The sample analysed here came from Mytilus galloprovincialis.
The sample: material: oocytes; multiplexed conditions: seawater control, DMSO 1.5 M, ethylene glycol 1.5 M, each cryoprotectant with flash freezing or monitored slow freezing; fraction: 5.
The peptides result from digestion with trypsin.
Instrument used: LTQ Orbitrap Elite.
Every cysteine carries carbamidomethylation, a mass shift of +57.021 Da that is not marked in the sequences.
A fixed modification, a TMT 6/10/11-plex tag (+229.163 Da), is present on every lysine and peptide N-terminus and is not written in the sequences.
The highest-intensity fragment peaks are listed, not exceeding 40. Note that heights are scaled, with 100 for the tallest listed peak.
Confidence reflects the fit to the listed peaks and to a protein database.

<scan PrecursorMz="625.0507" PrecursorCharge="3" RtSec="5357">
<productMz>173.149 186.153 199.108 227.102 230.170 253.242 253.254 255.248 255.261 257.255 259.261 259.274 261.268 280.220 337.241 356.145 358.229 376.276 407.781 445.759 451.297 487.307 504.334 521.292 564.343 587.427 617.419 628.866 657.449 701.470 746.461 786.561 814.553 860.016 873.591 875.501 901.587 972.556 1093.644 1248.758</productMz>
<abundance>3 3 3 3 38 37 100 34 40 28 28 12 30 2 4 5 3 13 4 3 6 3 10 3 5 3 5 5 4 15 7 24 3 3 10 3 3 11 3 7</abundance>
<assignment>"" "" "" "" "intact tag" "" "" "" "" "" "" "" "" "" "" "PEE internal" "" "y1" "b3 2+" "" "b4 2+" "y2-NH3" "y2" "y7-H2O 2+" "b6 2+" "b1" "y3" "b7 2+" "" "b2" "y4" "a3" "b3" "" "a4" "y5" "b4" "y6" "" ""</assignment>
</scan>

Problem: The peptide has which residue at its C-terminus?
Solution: Lysine, i.e. K.

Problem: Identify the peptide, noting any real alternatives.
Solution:
#1 KNLSPEELQK	confident, 99%

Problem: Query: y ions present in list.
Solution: y1, y2, y3, y4, y5 and y6.

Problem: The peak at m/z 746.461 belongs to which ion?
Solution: The peak at m/z 746.461 is assigned to y4, which represents the last 4 residues (ELQK), charge 1+.

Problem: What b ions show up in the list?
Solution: b1, b2, b3, b4, b6 and b7.